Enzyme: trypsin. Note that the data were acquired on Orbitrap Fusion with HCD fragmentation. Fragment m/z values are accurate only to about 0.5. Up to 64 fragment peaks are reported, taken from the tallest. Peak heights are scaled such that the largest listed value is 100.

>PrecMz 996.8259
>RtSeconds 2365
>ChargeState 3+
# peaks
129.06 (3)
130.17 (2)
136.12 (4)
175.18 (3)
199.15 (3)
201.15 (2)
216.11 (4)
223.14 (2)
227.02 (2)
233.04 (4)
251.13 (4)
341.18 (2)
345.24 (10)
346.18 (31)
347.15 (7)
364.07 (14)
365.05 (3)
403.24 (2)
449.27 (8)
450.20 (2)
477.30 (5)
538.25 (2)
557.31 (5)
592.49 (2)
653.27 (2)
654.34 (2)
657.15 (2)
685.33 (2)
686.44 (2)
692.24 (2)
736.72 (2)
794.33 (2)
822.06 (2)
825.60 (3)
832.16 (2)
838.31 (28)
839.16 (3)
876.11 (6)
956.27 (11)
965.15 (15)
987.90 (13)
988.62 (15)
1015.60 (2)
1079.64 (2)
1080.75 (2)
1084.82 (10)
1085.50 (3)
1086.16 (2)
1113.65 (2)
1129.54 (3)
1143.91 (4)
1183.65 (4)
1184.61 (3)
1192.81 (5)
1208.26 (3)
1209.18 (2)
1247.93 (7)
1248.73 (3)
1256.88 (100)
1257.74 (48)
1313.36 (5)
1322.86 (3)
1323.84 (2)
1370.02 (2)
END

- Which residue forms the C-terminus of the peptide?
  Lysine, i.e. K.

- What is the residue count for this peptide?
  The peptide has 26 residues.

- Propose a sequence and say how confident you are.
  YSLIPEEEEEKEEAKAEGLEKPDPTK
Estimated confidence: 99%
Other contenders: n/a

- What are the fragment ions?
  345.24 y3
1113.65 y10
1256.88 y22++
1313.36 y23++
251.13 b2
364.07 b3
477.30 b4
1322.86 b23++
129.06 y1-H2O
233.04 b2-H2O
346.18 b3-H2O
223.14 a2
449.27 a4
365.05 b3 iso1